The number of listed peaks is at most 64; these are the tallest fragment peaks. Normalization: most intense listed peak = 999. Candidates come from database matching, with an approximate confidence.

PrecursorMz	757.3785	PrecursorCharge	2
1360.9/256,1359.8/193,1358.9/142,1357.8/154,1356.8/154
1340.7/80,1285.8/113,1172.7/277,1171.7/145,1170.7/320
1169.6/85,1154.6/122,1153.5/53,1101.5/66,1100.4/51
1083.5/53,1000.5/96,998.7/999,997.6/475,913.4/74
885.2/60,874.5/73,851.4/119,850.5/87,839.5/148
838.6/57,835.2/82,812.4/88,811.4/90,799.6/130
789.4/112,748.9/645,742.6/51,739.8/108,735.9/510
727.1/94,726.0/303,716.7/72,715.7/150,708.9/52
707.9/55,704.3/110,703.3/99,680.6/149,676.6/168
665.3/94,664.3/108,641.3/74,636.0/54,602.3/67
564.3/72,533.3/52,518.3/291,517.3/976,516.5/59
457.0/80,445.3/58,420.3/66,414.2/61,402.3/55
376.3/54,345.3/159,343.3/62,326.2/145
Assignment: (+229.16)-DGDFFTSTAPAR
Confidence in the match: secure, 99%
Modifications: a TMT 6/10/11-plex tag on the N-terminus | Elemental formula: C64[13C]4H101N16[15N]O22 | Monoisotopic mass: 1512.7412 Da | Precursor mass error: +0.8 ppm | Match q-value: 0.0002 | Source protein: ATP-dependent RNA helicase (PAPYR_5797, A0ABQ8UGN2) | Location: 149-160 | Protein's organism: Paratrimastix pyriformis | Neutral mass: 1512.742 Da | Residues whose order the peaks leave open: S7-T8, P10-R12
What each peak is: 517.3 = b3 | 748.9 = prec-H2O 2+ | 997.6 = y9 | 518.3 = b3 isotope | 345.3 = b1 | 326.2 = y3-NH3 | 664.3 = b4 | 703.3 = y7 | 811.4 = b5 | 850.5 = y8 | 1169.6 = y11 | 602.3 = y6 | 343.3 = y3 | 414.2 = y4 | 402.3 = b2 | 1153.5 = b9-H2O | 1100.4 = b8

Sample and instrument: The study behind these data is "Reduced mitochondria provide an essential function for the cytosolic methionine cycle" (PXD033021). organism=Paratrimastix pyriformis. Experimental condition: material: cells; tmt channels: differential centrifugation subcellular fractions (LOPIT). Protein digestion was performed with trypsin. Precursors were fragmented using CID; instrument: Orbitrap Fusion. Expect fragment mass errors of up to 0.5 m/z.